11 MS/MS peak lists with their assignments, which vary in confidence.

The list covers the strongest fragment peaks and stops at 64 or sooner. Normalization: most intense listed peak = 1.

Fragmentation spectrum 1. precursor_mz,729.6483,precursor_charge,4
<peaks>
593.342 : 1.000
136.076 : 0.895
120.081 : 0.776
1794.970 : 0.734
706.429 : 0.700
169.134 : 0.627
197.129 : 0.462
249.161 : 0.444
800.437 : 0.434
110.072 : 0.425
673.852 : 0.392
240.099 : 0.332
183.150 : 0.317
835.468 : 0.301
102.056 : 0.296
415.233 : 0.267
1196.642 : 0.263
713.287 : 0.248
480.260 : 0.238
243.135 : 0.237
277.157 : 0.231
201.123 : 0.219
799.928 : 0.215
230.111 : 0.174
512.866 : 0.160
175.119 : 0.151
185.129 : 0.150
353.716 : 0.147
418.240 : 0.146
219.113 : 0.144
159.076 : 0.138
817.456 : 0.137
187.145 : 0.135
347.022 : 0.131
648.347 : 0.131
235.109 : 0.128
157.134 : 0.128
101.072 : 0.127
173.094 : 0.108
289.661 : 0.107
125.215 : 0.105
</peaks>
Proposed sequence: HGTIALIEQGTPVFALATQEHVNLSIR
Chance of being right: 0.90
Competing matches: -
Marked peaks:
y1 175.119
y10 1196.642
y14++ 799.928
y16 1794.970
b5 480.260
b6 593.342
b7 706.429
b7++ 353.716
b8 835.468
b8++ 418.240
b8-H2O 817.456
int. IA-CO 157.134
int. GT 159.076
int. PV-CO 169.134
int. AT 173.094
int. IA 185.129
int. PV 197.129
int. LS 201.123
int. FA 219.113
int. IE 243.135
int. PVFA 415.233
Q immonium 101.072
E immonium 102.056
H immonium 110.072
F immonium 120.081

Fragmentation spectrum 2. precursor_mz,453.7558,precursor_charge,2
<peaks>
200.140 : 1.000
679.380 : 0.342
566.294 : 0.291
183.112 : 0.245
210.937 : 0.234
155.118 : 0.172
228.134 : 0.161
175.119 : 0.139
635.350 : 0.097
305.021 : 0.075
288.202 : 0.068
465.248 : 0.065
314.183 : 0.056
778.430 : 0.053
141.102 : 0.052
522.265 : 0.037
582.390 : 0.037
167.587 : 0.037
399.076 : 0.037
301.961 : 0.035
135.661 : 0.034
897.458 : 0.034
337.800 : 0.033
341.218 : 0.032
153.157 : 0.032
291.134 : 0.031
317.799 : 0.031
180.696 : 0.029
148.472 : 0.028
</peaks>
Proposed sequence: none found

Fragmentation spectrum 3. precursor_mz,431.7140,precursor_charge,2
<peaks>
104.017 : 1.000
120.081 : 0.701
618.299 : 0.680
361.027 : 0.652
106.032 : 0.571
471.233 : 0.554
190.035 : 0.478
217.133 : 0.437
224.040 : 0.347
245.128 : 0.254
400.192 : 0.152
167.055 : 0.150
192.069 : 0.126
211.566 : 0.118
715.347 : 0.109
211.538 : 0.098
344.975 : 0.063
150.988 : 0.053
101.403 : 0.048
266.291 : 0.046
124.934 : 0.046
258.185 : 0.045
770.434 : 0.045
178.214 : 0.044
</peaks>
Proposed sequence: no confident match

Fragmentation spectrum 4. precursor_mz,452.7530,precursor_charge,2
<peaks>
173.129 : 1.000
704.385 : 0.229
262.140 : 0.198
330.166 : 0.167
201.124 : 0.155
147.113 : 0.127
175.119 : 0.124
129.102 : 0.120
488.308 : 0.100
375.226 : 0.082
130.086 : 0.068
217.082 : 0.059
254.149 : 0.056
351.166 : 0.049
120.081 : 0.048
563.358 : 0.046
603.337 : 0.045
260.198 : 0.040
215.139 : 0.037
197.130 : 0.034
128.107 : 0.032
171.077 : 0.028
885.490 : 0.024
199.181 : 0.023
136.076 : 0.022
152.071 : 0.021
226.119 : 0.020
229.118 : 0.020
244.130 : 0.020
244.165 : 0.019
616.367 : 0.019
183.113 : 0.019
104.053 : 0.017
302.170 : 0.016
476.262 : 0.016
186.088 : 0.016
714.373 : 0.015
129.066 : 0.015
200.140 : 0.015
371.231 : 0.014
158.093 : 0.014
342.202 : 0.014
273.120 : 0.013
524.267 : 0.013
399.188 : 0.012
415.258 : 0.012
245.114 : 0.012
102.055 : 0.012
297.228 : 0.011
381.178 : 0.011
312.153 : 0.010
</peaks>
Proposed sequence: SLTDLIDK
Chance of being right: 0.95
Competing matches: -
Marked peaks:
y1 147.113
y2 262.140
y3 375.226
y4 488.308
y5 603.337
y6 704.385
b2 201.124
b3 302.170
y1-H2O 129.102
y1-NH3 130.086
y2-H2O 244.130
y2-NH3 245.114
b2-H2O 183.113
b4-H2O 399.188
a2 173.129
int. LT-H2O 197.130
int. LT 215.139
int. TD 217.082
int. DL 229.118
int. LTD-H2O 312.153
int. LTD 330.166
int. DLI 342.202

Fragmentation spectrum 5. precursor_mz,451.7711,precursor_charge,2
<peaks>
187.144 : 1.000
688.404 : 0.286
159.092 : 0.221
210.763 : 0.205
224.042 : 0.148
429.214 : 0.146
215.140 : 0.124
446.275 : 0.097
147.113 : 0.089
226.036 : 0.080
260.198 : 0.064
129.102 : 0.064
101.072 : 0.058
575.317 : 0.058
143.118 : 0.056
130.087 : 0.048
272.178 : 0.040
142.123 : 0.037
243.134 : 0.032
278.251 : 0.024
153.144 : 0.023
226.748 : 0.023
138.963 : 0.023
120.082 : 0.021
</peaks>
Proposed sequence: TILEWIK
Chance of being right: 0.95
Competing matches: -
Marked peaks:
y1 147.113
y2 260.198
y3 446.275
y4 575.317
y5 688.404
b2 215.140
y1-H2O 129.102
y1-NH3 130.087
a2 187.144
int. LE 243.134
int. LEW 429.214
W immonium 159.092

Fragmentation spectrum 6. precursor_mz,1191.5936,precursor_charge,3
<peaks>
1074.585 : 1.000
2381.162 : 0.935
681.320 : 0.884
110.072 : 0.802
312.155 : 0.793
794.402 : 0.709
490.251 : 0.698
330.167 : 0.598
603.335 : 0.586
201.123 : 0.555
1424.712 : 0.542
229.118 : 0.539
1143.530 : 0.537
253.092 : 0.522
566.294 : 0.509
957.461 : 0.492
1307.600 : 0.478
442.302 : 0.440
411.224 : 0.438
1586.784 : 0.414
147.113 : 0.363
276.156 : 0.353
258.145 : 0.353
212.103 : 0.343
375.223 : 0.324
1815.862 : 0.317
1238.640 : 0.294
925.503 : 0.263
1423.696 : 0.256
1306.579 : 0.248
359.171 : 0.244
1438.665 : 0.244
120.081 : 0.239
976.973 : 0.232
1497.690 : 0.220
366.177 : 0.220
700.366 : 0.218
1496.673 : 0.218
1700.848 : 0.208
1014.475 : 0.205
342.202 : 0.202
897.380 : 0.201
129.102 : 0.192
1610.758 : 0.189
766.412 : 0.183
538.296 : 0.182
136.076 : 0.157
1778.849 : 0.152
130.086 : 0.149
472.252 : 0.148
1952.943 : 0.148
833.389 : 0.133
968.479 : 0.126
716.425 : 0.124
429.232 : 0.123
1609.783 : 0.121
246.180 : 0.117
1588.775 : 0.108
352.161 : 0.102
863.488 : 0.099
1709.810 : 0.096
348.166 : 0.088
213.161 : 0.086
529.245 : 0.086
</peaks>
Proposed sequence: unidentified

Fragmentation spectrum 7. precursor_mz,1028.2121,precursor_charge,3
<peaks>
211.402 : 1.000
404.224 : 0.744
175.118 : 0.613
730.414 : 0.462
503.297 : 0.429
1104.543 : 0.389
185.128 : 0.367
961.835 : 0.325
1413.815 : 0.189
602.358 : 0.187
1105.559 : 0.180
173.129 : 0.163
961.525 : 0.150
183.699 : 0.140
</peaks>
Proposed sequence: IAFLFPGQGSQFIGMGKELYEQVPAAKR
Chance of being right: 0.50
Competing matches: -
Marked peaks:
y1 175.118
b2 185.128

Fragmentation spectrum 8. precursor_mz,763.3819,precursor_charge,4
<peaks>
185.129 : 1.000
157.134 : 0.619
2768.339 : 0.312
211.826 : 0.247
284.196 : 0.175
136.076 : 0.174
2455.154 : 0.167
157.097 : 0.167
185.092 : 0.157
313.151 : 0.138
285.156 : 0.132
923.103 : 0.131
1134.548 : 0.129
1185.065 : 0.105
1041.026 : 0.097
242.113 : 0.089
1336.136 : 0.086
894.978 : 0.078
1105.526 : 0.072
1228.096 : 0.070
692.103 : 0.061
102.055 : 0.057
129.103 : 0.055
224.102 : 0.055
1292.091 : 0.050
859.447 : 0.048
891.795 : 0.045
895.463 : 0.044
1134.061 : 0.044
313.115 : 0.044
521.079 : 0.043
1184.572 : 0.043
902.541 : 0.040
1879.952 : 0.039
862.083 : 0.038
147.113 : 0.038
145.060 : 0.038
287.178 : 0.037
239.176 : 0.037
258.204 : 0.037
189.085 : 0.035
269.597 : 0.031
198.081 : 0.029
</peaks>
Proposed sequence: not identified

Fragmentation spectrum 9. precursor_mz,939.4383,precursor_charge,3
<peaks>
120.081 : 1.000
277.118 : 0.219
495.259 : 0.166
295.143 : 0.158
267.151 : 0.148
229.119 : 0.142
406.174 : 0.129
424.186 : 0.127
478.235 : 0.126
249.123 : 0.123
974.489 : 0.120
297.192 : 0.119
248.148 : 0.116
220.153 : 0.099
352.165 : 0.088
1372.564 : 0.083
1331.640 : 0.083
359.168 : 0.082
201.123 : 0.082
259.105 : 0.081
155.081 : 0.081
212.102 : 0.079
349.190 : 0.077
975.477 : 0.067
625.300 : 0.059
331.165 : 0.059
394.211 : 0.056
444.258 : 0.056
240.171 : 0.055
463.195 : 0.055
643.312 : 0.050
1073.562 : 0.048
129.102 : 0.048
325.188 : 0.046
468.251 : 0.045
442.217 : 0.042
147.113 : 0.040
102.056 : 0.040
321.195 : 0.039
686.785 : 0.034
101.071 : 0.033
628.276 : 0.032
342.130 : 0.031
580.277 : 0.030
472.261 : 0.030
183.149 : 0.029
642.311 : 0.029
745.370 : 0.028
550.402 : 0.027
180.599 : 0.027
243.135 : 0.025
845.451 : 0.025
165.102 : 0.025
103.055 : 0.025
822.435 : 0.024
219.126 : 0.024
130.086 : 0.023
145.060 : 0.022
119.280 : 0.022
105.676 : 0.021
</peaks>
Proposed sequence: DIIREFAEVSGNLPDEQEMSFFDK
Chance of being right: 0.90
Competing matches: -
Marked peaks:
y1 147.113
y5 643.312
y11 1372.564
y11++ 686.785
b2 229.119
b7 845.451
b8 974.489
b9 1073.562
b12 1331.640
y1-H2O 129.102
y1-NH3 130.086
y5-H2O 625.300
a2 201.123
int. SGN 259.105
int. NLP 325.188
int. PDE 342.130
Q immonium 101.071
E immonium 102.056
F immonium 120.081

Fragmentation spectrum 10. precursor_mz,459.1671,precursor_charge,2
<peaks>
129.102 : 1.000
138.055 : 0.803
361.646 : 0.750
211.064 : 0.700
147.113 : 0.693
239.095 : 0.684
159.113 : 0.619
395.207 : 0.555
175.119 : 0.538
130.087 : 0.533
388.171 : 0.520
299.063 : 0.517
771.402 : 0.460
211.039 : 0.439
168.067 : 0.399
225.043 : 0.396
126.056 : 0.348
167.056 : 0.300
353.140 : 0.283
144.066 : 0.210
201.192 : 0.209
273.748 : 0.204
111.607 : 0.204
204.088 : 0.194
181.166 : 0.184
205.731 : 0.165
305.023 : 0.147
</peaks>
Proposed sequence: no confident match

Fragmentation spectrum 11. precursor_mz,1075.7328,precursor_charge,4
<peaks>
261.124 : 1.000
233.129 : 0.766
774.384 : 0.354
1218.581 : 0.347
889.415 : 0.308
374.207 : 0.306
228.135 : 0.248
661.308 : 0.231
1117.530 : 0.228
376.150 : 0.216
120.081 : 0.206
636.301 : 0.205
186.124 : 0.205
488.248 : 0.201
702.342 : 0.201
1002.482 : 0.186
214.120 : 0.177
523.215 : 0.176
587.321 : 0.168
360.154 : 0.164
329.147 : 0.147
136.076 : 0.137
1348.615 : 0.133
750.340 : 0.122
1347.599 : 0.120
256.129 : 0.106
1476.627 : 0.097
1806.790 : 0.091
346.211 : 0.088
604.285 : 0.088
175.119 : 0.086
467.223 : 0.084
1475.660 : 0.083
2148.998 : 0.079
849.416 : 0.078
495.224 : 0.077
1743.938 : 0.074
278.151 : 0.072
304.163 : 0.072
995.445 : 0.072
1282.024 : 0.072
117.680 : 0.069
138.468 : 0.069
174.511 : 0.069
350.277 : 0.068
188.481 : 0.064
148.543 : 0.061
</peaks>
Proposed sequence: FDPYINVDPGTMSPYQHGEVFVTDDGAETDLDLGHYER
Chance of being right: 0.90
Competing matches: -
Marked peaks:
y1 175.119
y2 304.163
y3 467.223
y4 604.285
y5 661.308
y6 774.384
y7 889.415
y8 1002.482
y9 1117.530
y10 1218.581
y11 1347.599
y13 1475.660
y16 1806.790
b3 360.154
b4 523.215
b5 636.301
b6 750.340
b7 849.416
a4 495.224
int. NV-CO 186.124
int. NV 214.120
int. IN 228.135
int. PY-CO 233.129
int. PGT 256.129
int. PY 261.124
int. NVD 329.147
int. VFV 346.211
int. PYI 374.207
int. DPY 376.150
int. PYIN 488.248
int. PYINV 587.321
int. PYINVD 702.342
F immonium 120.081
Y immonium 136.076

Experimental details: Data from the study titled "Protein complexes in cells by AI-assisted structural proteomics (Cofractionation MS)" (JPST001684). Taxon: Bacillus subtilis subsp. subtilis str. 168. The proteins were cleaved with trypsin. Spectra were acquired on Q Exactive.